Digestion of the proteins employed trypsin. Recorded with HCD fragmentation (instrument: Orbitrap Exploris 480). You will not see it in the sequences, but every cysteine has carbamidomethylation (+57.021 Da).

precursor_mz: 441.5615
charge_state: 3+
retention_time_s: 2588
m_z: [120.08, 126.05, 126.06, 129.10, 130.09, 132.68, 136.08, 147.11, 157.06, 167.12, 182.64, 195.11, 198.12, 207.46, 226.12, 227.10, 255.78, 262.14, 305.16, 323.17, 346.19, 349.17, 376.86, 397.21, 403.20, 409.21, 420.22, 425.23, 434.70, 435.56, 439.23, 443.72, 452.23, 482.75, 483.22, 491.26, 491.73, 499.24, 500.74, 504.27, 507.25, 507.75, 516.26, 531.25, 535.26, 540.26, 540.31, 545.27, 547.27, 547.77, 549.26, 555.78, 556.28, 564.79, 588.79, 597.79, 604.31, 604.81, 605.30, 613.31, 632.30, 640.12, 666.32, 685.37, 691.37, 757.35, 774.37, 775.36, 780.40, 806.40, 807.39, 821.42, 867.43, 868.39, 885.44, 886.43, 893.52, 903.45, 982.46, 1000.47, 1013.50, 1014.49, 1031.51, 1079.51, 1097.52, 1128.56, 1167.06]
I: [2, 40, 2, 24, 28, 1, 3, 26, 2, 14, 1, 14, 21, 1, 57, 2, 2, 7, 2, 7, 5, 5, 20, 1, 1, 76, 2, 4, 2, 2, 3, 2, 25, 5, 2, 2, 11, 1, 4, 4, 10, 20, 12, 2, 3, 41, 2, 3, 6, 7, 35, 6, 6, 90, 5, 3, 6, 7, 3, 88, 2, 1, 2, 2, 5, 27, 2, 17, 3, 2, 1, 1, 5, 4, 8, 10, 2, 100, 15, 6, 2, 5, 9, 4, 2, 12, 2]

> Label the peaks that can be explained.
129.10 → y(1)-18
130.09 → y(1)-17
147.11 → y(1)
167.12 → a(2)
195.11 → b(2)
198.12 → int(PQ-28)
226.12 → int(PQ)
262.14 → y(2)
323.17 → int(PPQ)
346.19 → y(6)(2+)
349.17 → y(3)
376.86 → y(10)(3+)
409.21 → y(11)(3+)
420.22 → b(4)
435.56 → prec-18(3+)
443.72 → y(8)-17(2+)
452.23 → y(8)(2+)
507.25 → y(9)-18(2+)
507.75 → y(9)-17(2+)
516.26 → y(9)(2+)
555.78 → y(10)-18(2+)
556.28 → y(10)-18(2+)+i
564.79 → y(10)(2+)
588.79 → b(11)(2+)
604.31 → y(11)-18(2+)
604.81 → y(11)-18(2+)+i
613.31 → y(11)(2+)
632.30 → b(6)
691.37 → y(6)
806.40 → y(7)
885.44 → y(8)-18
886.43 → y(8)-17
903.45 → y(8)
1013.50 → y(9)-18
1014.49 → y(9)-17
1031.51 → y(9)
1128.56 → y(10)

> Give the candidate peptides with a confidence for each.
- PPPQPDRSVSDK, 0.99